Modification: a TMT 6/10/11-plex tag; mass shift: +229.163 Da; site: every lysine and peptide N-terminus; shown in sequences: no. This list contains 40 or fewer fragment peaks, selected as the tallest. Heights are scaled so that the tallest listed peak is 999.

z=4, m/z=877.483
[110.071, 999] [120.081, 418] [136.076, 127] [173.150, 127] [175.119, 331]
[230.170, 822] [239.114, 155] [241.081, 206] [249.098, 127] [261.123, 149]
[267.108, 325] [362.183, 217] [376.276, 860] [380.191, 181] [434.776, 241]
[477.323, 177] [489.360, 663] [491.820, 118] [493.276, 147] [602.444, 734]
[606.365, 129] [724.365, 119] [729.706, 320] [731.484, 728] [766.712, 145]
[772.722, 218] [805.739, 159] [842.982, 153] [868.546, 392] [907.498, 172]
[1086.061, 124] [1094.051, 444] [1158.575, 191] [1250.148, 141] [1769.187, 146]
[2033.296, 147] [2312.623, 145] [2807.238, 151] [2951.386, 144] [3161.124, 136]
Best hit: KHSEKEEEEEEDEPLIHEIIK - 90%
Modified residues: only the fixed ones
Calculated monoisotopic mass: 3505.8963 Da
Bonds covered: 9 of 20
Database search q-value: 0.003
Fragment matches: [(110.071, "imm H"), (230.170, "tag ion"), (239.114, "int(HE-CO)"), (249.098, "int(HE-H2O)"), (267.108, "int(HE)"), (362.183, "int(IHE-H2O)"), (376.276, "y1"), (380.191, "int(IHE)"), (434.776, "y5 2+"), (489.360, "y2"), (493.276, "int(LIHE)"), (602.444, "y3"), (729.706, "b12 3+"), (731.484, "y4"), (772.722, "b13 3+"), (842.982, "b8 2+"), (868.546, "y5"), (907.498, "b9 2+"), (1094.051, "b12 2+"), (1158.575, "b13 2+")]

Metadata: The sample was taken from Lathyrus oleraceus subsp. oleraceus. The sample: material: seed protein isolate. Cleavage enzyme: trypsin. Fragmentation by HCD; spectra measured on Q Exactive.